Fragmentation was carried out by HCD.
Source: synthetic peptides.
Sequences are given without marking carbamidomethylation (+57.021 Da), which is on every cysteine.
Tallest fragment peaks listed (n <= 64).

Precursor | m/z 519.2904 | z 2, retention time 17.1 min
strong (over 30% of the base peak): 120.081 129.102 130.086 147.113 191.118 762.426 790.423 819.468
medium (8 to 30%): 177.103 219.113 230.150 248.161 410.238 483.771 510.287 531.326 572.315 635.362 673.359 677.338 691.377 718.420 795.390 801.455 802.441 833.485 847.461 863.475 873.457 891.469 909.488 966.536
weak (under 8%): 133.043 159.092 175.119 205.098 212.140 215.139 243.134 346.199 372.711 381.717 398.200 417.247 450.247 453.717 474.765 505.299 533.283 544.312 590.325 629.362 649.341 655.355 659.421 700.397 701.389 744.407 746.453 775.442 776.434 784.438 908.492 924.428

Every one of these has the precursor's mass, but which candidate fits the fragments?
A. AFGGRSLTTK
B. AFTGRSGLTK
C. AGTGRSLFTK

Choose B, AFTGRSGLTK.

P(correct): 0.99
Labelled peaks:
- 120.081: Imm-F
- 129.102: y1-18
- 130.086: y1-17
- 147.113: y1
- 191.118: a2
- 215.139: int. LT
- 219.113: b2
- 230.150: y2-18
- 248.161: y2
- 410.238: y8(2+)
- 474.765: y9-18(2+)
- 483.771: y9(2+)
- 505.299: y5
- 510.287: parent-18(2+)
- 533.283: b5
- 649.341: a7
- 677.338: b7
- 701.389: y7-17
- 718.420: y7
- 762.426: a8
- 790.423: b8
- 801.455: y8-18
- 802.441: y8-17
- 819.468: y8
- 863.475: a9
- 873.457: b9-18
- 891.469: b9
- 966.536: y9